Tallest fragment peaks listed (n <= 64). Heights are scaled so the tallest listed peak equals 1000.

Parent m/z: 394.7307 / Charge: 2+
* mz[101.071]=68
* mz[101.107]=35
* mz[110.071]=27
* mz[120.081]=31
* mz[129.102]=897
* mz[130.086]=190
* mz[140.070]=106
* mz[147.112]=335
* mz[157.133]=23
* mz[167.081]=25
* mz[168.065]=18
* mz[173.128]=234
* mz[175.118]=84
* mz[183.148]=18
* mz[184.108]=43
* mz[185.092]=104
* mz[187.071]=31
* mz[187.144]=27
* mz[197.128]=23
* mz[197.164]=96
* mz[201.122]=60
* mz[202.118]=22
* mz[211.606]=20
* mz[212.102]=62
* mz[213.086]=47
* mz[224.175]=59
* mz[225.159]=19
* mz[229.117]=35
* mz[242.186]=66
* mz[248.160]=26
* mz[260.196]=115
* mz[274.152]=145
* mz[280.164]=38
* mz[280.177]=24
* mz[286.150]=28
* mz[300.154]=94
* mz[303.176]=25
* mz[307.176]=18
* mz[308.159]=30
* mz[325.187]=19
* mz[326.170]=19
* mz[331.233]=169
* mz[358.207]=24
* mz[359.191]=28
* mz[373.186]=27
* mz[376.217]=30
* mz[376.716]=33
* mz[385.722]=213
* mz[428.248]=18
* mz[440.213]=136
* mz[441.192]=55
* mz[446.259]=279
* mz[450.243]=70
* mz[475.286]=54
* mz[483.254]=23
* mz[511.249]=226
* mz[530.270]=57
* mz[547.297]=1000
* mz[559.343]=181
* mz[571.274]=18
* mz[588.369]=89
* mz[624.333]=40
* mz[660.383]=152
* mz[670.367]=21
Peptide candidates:
- QTLDALK, probability 99%
Modified residues: none
Explained intensity: 52%
Backbone bonds with an ion: 5 of 6
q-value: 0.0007
From protein: Death-associated protein kinase 3-like (LOC116288077, A0A6P8H5A6)
Neutral mass: 787.447 Da
Ion assignments: a1 at 101.071, imm. K at 101.107, y1-H2O at 129.102, y1-NH3 at 130.086, y1 at 147.112, a2 at 202.118, b2-H2O at 212.102, b2-NH3 at 213.086, y2-H2O at 242.186, y2 at 260.196, y5++ at 280.177, internal-LDA at 300.154, b3-H2O at 325.187, b3-NH3 at 326.170, y3 at 331.233, prec-H2O++ at 385.722, y4-H2O at 428.248, b4-H2O at 440.213, b4-NH3 at 441.192, y4 at 446.259, b5-H2O at 511.249, y5 at 559.343, b6-H2O at 624.333

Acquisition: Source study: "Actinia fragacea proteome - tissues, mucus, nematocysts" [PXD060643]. Species of origin: Actinia fragacea. Sample conditions: material: nematocysts; extract: SDT buffer protein extract, trypsin digest. The peptides result from digestion with trypsin. The mass spectrometer was Q Exactive HF.